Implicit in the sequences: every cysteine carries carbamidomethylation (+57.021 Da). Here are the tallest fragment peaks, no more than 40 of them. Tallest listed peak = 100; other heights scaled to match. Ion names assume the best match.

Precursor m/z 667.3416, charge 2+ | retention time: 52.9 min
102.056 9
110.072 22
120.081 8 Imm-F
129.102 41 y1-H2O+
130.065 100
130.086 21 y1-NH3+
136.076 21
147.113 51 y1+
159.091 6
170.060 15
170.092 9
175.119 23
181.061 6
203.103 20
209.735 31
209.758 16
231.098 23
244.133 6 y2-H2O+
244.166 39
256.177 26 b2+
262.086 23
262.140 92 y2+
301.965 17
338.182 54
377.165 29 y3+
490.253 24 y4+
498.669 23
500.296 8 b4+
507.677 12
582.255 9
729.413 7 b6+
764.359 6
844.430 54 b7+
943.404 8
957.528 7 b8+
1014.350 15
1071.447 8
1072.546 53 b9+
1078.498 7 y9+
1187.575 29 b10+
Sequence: RVPFTQDIDDK, probability 0.99
Calculated monoisotopic mass: 1332.6674 Da | Error: +0.9 ppm | Cleavages seen: 7 of 10 | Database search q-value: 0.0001 | Precursor neutral mass: 1332.669 Da

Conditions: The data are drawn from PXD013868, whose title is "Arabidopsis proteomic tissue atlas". The sample material stems from Arabidopsis thaliana. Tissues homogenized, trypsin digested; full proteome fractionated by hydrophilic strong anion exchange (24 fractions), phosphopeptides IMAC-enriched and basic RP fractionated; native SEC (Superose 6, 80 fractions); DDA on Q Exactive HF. Experimental condition: strain: Columbia-0; genotype: wild type. Proteolytic enzyme: trypsin. Instrument = Q Exactive HF; fragmentation = HCD.